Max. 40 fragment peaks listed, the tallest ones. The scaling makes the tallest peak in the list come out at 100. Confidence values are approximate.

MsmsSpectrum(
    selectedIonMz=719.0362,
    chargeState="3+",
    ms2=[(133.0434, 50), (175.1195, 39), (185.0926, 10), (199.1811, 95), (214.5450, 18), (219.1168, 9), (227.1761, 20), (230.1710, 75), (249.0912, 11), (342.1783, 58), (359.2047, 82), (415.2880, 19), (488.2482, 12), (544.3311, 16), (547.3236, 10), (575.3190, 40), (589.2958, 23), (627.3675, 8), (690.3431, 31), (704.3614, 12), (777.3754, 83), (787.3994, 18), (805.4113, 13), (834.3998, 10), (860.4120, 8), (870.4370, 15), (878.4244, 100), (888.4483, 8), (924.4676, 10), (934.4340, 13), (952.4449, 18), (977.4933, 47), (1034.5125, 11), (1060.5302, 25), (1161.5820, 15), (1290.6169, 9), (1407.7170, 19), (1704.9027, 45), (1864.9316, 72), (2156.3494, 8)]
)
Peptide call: LLC(+57.02)GK(+229.16)ETM(+15.99)VTSTTEPSR [firm, 99%]
Modifications: carbamidomethylation on C3, a TMT 6/10/11-plex tag on K5 and oxidation on M8
Molecular formula: C86[13C]4H156N23[15N]O32S2
Theoretical neutral mass: 2154.0863 Da
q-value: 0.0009
Protein match: Glucosidase 2 subunit beta (PRKCSH, P14314)
Protein positions: 483-499
Taxon: Homo sapiens
Precursor neutral mass: 2154.087 Da
Peak assignments: 878.4244: y8; 199.1811: a2; 777.3754: y7; 359.2047: y3; 230.1710: whole tag; 1864.9316: y15-CH4SO; 342.1783: y3-NH3; 133.0434: imm C(cam); 977.4933: y9; 1704.9027: y14-CH4SO; 575.3190: internal C(+57.02)GK(+229.16); 175.1195: y1; 690.3431: y6; 1060.5302: y10-CH4SO; 589.2958: y5; 227.1761: b2; 415.2880: internal GK(+229.16); 544.3311: internal GK(+229.16)E; 1161.5820: b8-NH3; 488.2482: y4; 704.3614: internal C(+57.02)GK(+229.16)E; 249.0912: internal TM(+15.99); 185.0926: internal PS; 1290.6169: y12-CH4SO; 860.4120: y8-H2O

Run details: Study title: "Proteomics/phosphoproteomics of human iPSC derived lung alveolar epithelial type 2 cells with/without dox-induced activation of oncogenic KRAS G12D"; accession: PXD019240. The biological source of the sample is Homo sapiens. The sample: strain: iPSC line with NKX2-1 GFP and SFTPC tdTomato reporters; material: iPSC-derived alveolar epithelial type 2 cells; genotype: doxycycline-inducible KRAS G12D in AAVS1; extract: whole proteome; tmt mix: doxycycline vs vehicle. The proteins underwent trypsin digestion. Instrument: Q Exactive HF-X. Processing: isotope clusters collapsed and converted to charge 1; other peaks left as measured.